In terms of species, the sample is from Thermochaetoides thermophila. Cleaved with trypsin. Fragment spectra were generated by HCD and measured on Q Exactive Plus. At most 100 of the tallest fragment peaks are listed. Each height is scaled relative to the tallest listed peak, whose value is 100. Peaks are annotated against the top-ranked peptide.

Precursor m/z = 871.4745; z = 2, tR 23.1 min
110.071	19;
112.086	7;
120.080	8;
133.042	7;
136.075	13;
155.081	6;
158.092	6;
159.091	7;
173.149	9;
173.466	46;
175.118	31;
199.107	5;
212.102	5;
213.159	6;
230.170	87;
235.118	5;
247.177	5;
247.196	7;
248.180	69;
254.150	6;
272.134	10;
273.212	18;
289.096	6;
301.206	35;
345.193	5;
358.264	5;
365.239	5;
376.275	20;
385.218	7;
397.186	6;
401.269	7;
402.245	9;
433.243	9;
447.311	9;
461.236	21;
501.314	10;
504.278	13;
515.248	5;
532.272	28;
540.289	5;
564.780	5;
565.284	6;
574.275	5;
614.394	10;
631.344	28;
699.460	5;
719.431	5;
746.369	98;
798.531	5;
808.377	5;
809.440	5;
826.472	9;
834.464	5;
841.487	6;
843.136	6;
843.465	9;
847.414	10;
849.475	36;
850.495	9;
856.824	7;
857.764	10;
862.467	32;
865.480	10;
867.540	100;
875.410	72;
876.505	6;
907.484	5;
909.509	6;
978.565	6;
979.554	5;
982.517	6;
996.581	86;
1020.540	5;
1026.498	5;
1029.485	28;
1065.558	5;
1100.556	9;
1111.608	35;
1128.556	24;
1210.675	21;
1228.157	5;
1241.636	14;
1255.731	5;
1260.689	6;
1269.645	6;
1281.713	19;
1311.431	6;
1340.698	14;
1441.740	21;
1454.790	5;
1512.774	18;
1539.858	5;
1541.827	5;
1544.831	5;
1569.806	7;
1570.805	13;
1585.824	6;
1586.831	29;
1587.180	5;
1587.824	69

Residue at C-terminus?
It is arginine (R).

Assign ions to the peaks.
y8	867.540
b5	746.369
intact tag	230.170
y9	996.581
b6	875.410
y10	1111.608
b1	301.206
precursor-H2O(2+)	862.467
y1	175.118
b8	1029.485
b4	631.344
b3	532.272
b9	1128.556
b2	461.236
y11	1210.675
y13	1441.740
y12	1281.713
a1	273.212
b11	1340.698
b10	1241.636
a3	504.278
y2-NH3	272.134
a6	847.414
y5	614.394
y4	501.314
a9	1100.556
a2	433.243
y3	402.245
immonium C(cam)	133.042
y3-NH3	385.218
immonium R-NH3	112.086
int. VL	213.159
y9-H2O	978.565
int. PGV	254.150
y1-NH3	158.092
int. PG	155.081
y9-NH3	979.554

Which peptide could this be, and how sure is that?
[TMT6plex]-AC[Carbamidomethyl]AVDEPGVLVLNR
Est. probability: 99%

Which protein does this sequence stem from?
FAD-binding domain-containing protein (CTHT_0020470, G0S3C0, Chaetomium thermophilum), residues 87 to 100.